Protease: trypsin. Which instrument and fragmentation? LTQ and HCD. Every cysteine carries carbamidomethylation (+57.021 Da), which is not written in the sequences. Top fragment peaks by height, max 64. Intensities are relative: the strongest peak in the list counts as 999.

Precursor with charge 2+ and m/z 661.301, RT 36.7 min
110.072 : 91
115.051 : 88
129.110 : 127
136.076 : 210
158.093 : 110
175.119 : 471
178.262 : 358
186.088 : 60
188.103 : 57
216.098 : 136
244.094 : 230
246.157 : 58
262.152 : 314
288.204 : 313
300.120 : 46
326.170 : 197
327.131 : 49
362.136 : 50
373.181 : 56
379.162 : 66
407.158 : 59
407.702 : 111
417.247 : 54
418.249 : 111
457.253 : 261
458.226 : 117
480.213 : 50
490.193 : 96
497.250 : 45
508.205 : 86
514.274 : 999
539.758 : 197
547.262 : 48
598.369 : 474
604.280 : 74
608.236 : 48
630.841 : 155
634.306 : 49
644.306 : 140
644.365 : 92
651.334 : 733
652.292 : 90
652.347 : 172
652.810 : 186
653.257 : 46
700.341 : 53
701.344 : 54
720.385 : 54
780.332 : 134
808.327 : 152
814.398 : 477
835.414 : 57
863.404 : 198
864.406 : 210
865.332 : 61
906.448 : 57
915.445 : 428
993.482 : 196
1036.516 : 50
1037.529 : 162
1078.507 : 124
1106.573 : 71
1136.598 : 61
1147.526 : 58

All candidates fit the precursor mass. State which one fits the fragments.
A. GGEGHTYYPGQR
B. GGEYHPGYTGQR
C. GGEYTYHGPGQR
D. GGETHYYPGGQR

The answer is C. Matching the b and y ions to the spectrum gives 8 for A, 9 for B, 17 for C and 8 for D.

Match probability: 99%
Ions assigned: 175.12 (y1), 457.25 (y4), 514.27 (y5), 651.33 (y6), 326.17 (y6++), 814.40 (y7), 407.70 (y7++), 915.45 (y8), 458.23 (y8++), 1078.51 (y9), 539.76 (y9++), 604.28 (y10++), 115.05 (b2), 244.09 (b3), 407.16 (b4), 508.21 (b5), 808.33 (b7), 158.09 (y1-NH3), 497.25 (y5-NH3), 634.31 (y6-NH3), 490.19 (b5-H2O), 653.26 (b6-H2O), 216.10 (a3), 379.16 (a4), 480.21 (a5), 780.33 (a7), 652.29 (precursor-H2O++), 186.09 (internal-GQ), 110.07 (Imm-H), 136.08 (Imm-Y)